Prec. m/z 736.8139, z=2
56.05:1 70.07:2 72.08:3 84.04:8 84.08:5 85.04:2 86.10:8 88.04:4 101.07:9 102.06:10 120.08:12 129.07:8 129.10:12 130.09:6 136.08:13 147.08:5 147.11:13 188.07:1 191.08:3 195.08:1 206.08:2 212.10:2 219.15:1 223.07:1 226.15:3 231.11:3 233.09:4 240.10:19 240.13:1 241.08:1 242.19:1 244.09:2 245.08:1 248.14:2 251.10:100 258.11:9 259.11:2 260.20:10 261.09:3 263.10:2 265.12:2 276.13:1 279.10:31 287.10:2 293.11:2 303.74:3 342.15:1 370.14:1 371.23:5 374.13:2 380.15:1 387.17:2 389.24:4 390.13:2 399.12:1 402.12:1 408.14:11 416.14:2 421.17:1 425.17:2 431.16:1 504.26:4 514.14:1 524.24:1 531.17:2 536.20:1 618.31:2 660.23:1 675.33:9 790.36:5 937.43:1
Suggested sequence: DYEQFDGNDELK
Confidence: secure, 99%
Alternative assignments: none in contention
PTMs: none
Calculated monoisotopic mass: 1471.6103 Da
Precursor mass error: +2.0 ppm
Matched intensity: 84%
Bonds covered: 10 of 11
Peak assignments:
mz,ion
251.10,a2
279.10,b2
240.10,int. EQ-H2O
147.11,y1
136.08,imm(Y)
120.08,imm(F)
129.10,y1-H2O
408.14,b3
102.06,imm(E)
260.20,y2
258.11,int. EQ
675.33,y6
101.07,imm(Q)
84.04,imm(E-H2O)
86.10,imm(L/I)
130.09,y1-NH3
84.08,imm(K-NH3)
371.23,y3-H2O
790.36,y7
88.04,a1
504.26,y4
389.24,y3
261.09,b2-H2O
293.11,int. YE
263.10,int. FD
387.17,y7-NH3 2+
390.13,b3-H2O
248.14,int. QF-CO
265.12,int. YE-CO
287.10,int. DGN
618.31,y5
416.14,int. GNDE
536.20,b4
402.12,int. DGND
937.43,y8
245.08,int. DE
380.15,a3
421.17,int. YEQ
242.19,y2-H2O
276.13,int. QF
524.24,y9-H2O 2+

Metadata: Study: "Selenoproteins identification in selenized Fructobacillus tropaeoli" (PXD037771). Material from Fructobacillus tropaeoli was analysed. Experimental condition: strain: CRL 2034; material: cell-free extract; medium: MRSf; time: 24 h growth; extract: size-exclusion chromatography selenium peak fraction, trypsin digest. The sample was digested using trypsin. These are HCD spectra acquired on Q Exactive HF.